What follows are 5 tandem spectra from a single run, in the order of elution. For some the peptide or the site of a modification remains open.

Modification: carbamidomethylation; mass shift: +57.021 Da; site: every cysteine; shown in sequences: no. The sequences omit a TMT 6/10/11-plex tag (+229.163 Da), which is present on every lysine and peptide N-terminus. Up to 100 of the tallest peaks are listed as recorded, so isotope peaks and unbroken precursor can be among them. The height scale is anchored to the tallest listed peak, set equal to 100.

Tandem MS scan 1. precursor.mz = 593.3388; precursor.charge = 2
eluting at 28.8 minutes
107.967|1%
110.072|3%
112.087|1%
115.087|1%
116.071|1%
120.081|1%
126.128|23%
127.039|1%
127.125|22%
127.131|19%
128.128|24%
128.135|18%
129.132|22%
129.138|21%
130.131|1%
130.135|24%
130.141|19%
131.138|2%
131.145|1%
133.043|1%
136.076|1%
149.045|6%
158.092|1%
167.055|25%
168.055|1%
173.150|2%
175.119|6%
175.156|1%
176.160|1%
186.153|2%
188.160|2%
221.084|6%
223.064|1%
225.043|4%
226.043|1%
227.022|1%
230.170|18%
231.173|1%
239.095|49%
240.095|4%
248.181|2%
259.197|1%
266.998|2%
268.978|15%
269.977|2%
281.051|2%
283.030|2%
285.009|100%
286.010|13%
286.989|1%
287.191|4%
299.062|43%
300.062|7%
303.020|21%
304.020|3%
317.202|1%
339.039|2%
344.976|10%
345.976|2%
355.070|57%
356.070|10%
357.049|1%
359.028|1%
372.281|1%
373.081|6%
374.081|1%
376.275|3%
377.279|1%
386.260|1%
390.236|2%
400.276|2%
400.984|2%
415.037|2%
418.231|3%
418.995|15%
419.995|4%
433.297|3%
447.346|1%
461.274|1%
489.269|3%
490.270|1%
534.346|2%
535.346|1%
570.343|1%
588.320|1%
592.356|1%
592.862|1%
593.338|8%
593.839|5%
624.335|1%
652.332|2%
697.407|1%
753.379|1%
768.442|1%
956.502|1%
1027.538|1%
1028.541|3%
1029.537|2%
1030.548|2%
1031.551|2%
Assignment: GMAYTGK
Conf.: 0.80
Next best: nothing close
Precursor neutral mass: 1184.663 Da
Matched peaks: reporter ion (126.128), reporter ion (127.125), reporter ion (127.131), reporter ion (128.128), reporter ion (128.135), reporter ion (129.132), reporter ion (129.138), reporter ion (130.131), reporter ion (130.135), reporter ion (130.141), reporter ion (131.138), reporter ion (131.145), Y immonium (136.076), intact tag (230.170), intact tag 13C (231.173), a1 (259.197), b1 (287.191), y1 (376.275), y1 13C (377.279), a2 (390.236), b2 (418.231), y2 (433.297), a3 (461.274), b3 (489.269), b3 13C (490.270), y3 (534.346), y3 13C (535.346), p++ (593.338), p++ 13C (593.839), a4 (624.335), b4 (652.332), y4 (697.407), b5 (753.379), y5 (768.442)

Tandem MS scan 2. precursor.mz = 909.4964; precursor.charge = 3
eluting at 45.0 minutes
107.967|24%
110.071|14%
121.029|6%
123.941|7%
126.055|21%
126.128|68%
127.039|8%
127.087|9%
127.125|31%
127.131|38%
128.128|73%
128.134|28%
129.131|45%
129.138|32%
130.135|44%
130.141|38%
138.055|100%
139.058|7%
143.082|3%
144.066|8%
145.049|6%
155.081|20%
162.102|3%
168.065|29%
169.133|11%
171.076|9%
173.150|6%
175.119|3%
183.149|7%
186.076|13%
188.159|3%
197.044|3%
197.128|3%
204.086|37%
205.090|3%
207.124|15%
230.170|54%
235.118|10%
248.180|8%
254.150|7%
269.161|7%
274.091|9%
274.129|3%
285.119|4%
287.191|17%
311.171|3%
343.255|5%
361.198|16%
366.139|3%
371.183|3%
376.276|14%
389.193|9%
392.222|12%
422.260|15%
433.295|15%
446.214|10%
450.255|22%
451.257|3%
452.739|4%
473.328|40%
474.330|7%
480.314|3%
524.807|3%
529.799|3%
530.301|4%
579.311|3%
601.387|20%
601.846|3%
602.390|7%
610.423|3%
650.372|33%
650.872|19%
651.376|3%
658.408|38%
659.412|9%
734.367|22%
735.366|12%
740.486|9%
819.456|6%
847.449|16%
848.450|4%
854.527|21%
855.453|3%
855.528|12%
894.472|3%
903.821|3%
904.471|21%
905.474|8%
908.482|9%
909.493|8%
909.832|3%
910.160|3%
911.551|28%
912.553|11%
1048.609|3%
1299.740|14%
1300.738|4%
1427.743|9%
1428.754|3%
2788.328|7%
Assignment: GYP(+15.99)GNIGPVGAAGAPGPHGPVGPAGK
Conf.: 0.60
Next best: nothing close
Precursor neutral mass: 2725.467 Da
Matched peaks: H immonium (110.071), reporter ion (126.128), reporter ion (127.125), reporter ion (127.131), reporter ion (128.128), reporter ion (128.134), reporter ion (129.131), reporter ion (129.138), reporter ion (130.135), reporter ion (130.141), intact tag (230.170), int(GPV) (254.150), int(P(+15.99)GN) (285.119), b1 (287.191), int(GPVG) (311.171), y1 (376.276), int(PGPH) (389.193), a2 (422.260), y2 (433.295), int(PGPHG) (446.214), b2 (450.255), b2 13C (451.257), y9++ (524.807), y4 (601.387), y11++ (601.846), y4 13C (602.390), y12++ (650.372), y12++ 13C (650.872), y12++ 13C2 (651.376), y5 (658.408), y5 13C (659.412), b5 (734.367), b5 13C (735.366), a6 (819.456), b6 (847.449), b6 13C (848.450), y7 (854.527), y7 13C (855.528), p-NH3+++ (903.821), b7 (904.471), b7 13C (905.474), p+++ (909.493), p+++ 13C (909.832), p+++ 13C2 (910.160), y8 (911.551), y8 13C (912.553), y9 (1048.609), y12 (1299.740), y12 13C (1300.738), b14 (1427.743), b14 13C (1428.754)

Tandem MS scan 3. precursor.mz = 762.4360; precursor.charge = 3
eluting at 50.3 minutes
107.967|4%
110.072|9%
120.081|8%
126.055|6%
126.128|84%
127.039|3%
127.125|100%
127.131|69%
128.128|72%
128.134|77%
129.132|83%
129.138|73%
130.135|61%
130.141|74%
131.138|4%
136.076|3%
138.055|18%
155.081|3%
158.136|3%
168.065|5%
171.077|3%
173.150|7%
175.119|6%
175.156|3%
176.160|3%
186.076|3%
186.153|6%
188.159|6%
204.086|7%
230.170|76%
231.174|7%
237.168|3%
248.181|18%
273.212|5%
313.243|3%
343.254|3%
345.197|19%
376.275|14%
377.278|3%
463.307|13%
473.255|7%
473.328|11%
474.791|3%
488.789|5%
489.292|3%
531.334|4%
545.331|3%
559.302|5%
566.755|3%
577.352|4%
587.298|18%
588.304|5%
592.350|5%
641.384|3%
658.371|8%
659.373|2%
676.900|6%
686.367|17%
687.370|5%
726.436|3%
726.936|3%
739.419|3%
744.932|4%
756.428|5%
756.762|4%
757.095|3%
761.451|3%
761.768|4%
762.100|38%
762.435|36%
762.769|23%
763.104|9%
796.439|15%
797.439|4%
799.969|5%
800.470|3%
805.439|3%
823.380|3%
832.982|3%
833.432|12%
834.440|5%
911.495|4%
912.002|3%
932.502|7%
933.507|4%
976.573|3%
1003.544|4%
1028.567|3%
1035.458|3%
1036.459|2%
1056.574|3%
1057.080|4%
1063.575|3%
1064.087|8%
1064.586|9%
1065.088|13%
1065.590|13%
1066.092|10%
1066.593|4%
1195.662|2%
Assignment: DQNVFVAQKGFESK selected as M+1
Conf.: 0.99
Next best: nothing close
Calculated mass: 2283.2832 Da
Share of listed intensity explained: 82%
Cleavages seen: 13 of 13
From protein: Collagen alpha-3(VI) chain (COL6A3, P12111)
Organism: Homo sapiens
Precursor neutral mass: 2284.286 Da (M+1 peak)
Matched peaks: F immonium (120.081), reporter ion (126.128), reporter ion (127.125), reporter ion (127.131), reporter ion (128.128), reporter ion (128.134), reporter ion (129.132), reporter ion (129.138), reporter ion (130.135), reporter ion (130.141), reporter ion (131.138), intact tag (230.170), intact tag 13C (231.174), b1 (345.197), y1 (376.275), y1 13C (377.278), y2 (463.307), b2 (473.255), a3 (559.302), y6++ (577.352), b3 (587.298), b3 13C (588.304), y3 (592.350), y7++ (641.384), a4 (658.371), a4 13C (659.373), y8++ (676.900), b4 (686.367), b4 13C (687.370), y9++ (726.436), y9++ 13C (726.936), y4 (739.419), b9++ (744.932), p-NH3+++ (756.428), p-NH3+++ 13C (756.762), p-NH3+++ 13C2 (757.095), p+++ (762.100), p+++ 13C (762.435), p+++ 13C2 (762.769), p+++ 13C3 (763.104), y5 (796.439), y5 13C (797.439), y10++ (799.969), y10++ 13C (800.470), a5 (805.439), b5 (833.432), b5 13C (834.440), b12++ (911.495), b12++ 13C (912.002), b6 (932.502), b6 13C (933.507), b7 (1003.544)

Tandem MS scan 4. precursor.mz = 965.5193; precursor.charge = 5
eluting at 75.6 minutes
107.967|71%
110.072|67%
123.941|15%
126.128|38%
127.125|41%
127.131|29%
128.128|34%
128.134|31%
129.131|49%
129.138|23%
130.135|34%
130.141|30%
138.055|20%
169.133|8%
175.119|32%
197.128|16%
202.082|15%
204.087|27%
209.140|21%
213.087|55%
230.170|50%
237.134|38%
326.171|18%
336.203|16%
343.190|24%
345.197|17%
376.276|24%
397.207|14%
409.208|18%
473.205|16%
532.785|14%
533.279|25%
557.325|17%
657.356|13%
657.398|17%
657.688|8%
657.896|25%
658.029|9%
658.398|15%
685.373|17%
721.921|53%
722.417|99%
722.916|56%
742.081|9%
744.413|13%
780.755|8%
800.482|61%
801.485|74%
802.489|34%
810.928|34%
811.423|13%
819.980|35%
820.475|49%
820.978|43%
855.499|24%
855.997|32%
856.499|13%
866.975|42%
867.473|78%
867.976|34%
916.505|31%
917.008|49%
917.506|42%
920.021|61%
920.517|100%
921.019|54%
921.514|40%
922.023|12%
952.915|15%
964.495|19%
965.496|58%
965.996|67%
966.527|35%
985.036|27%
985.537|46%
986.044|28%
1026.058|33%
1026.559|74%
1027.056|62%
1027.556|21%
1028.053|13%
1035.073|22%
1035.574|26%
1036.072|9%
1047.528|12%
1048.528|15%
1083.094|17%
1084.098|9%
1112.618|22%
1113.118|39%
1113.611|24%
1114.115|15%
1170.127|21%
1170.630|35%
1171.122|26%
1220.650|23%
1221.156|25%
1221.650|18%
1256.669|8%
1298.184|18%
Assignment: NNVVSVNKEPVAEPDIM(+15.99)ATN(+0.98)GVVHVITNVLQPPANRPQER selected as M+2
Conf.: 0.60
Next best: NNVVSVNKEPVAEPDIM(+15.99)ATNGVVHVITNVLQPPAN(+0.98)RPQER selected as M+2 (0.25)
From protein: Transforming growth factor-beta-induced protein ig-h3 (TGFBI, Q15582)
Organism: Homo sapiens
Precursor neutral mass: 4822.560 Da (M+2 peak)
Matched peaks, taking the likeliest candidate: H immonium (110.072), reporter ion (126.128), reporter ion (127.125), reporter ion (127.131), reporter ion (128.128), reporter ion (128.134), reporter ion (129.131), reporter ion (129.138), reporter ion (130.135), reporter ion (130.141), y1 (175.119), intact tag (230.170), int(EPV) (326.171), int(VVH) (336.203), y5++ (343.190), int(EPVA) (397.207), int(PDIM(+15.99)) (473.205), y9++ (532.785), b3 (557.325), b8++ (657.398), b8++ 13C (657.896), b8++ 13C2 (658.398), y5 (685.373), b9++ (721.921), b9++ 13C (722.417), b9++ 13C2 (722.916), y20+++ (742.081), b11++ (819.980), b11++ 13C (820.475), b11++ 13C2 (820.978), b12++ (855.499), b12++ 13C (855.997), b12++ 13C2 (856.499), y15++ (866.975), y15++ 13C (867.473), y15++ 13C2 (867.976), y16++ (916.505), y16++ 13C (917.008), y16++ 13C2 (917.506), b13++ (920.021), b13++ 13C (920.517), b13++ 13C2 (921.019), b13++ 13C3 (921.514), y17++ (985.036), y17++ 13C (985.537), y17++ 13C2 (986.044), b15++ (1026.058), b15++ 13C (1026.559), b15++ 13C2 (1027.056), b15++ 13C3 (1027.556), y9-NH3 (1047.528), y9-NH3 13C (1048.528), y20++ (1112.618), y20++ 13C (1113.118), y20++ 13C2 (1113.611), y20++ 13C3 (1114.115), y21++ (1170.127), y21++ 13C (1170.630), y21++ 13C2 (1171.122), y22++ (1220.650), y22++ 13C (1221.156), y22++ 13C2 (1221.650)

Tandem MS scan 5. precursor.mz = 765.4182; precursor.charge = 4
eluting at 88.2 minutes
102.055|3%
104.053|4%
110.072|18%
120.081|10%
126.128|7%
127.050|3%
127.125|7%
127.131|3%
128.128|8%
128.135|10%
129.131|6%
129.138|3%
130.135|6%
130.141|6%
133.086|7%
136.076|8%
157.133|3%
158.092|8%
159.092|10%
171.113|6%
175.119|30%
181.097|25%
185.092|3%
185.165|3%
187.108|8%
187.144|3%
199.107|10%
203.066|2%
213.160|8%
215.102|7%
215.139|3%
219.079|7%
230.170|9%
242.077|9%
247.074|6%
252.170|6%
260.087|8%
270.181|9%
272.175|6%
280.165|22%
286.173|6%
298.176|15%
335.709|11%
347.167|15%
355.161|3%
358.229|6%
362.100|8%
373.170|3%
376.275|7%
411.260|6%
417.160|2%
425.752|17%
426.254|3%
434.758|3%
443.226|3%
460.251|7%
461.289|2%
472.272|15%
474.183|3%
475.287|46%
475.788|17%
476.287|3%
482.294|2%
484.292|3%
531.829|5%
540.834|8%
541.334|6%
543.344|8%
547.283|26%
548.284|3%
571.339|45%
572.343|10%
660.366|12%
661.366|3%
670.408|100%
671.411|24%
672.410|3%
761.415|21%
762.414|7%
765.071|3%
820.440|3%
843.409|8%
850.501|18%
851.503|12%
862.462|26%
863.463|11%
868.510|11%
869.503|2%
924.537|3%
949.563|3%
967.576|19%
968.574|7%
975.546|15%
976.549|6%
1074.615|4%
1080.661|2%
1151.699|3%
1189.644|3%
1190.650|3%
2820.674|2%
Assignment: QNVVPTVLALGSDVDMDVLTTLSLGDR selected as M+1
Conf.: 0.99
Next best: nothing close
Calculated mass: 3056.6267 Da
Share of listed intensity explained: 74%
Cleavages seen: 18 of 26
From protein: Collagen alpha-2(VI) chain (COL6A2, P12110)
Organism: Homo sapiens
Precursor neutral mass: 3057.644 Da (M+1 peak)
Matched peaks: M immonium (104.053), reporter ion (126.128), reporter ion (127.125), reporter ion (127.131), reporter ion (128.128), reporter ion (128.135), reporter ion (129.131), reporter ion (129.138), reporter ion (130.135), reporter ion (130.141), y1-NH3 (158.092), int(LG) (171.113), y1 (175.119), int(PT-H2O) (181.097), int(VL-CO) (185.165), int(DV-CO) (187.108), int(LT-CO) (187.144), int(PT) (199.107), int(SD) (203.066), int(VL) (213.160), int(DV) (215.102), int(LT) (215.139), int(DM-CO) (219.079), intact tag (230.170), int(GSD-H2O) (242.077), int(DM) (247.074), int(GSD) (260.087), int(VPT-H2O) (280.165), int(VPT) (298.176), y3 (347.167), b1 (358.229), int(DMD) (362.100), int(LGSD) (373.170), int(PTVL) (411.260), int(SDVD) (417.160), y4-NH3 (443.226), y4 (460.251), b2 (472.272), int(PTVLA) (482.294), a3 (543.344), y5 (547.283), y5 13C (548.284), b3 (571.339), b3 13C (572.343), y6 (660.366), y6 13C (661.366), b4 (670.408), b4 13C (671.411), b4 13C2 (672.410), y7 (761.415), y7 13C (762.414), b6-H2O (850.501), b6-H2O 13C (851.503), y8 (862.462), y8 13C (863.463), b6 (868.510), b7-H2O (949.563), b7 (967.576), b7 13C (968.574), y9 (975.546), y9 13C (976.549), y10 (1074.615), b8 (1080.661), b9 (1151.699), y11 (1189.644), y11 13C (1190.650)

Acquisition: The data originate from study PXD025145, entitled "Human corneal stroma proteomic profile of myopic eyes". Sampled organism(s): Homo sapiens. Cross-sectional case-control study comparing the corneal stroma proteome of eyes with low versus high myopia, using lenticules removed during small incision lenticule extraction surgery. Nine eyes per group were pooled into three mixtures per group, labelled with TMT and analysed together in one multiplex split into fractions; key proteins were validated by PRM. Sample conditions: run type: fraction series; material: corneal stroma tissue (surgical lenticule); clinical group: myopia; tmt channels: low myopia (3 pools) and high myopia (3 pools); fraction: fraction 11. Digestion was done with trypsin. Acquired on Q Exactive with HCD.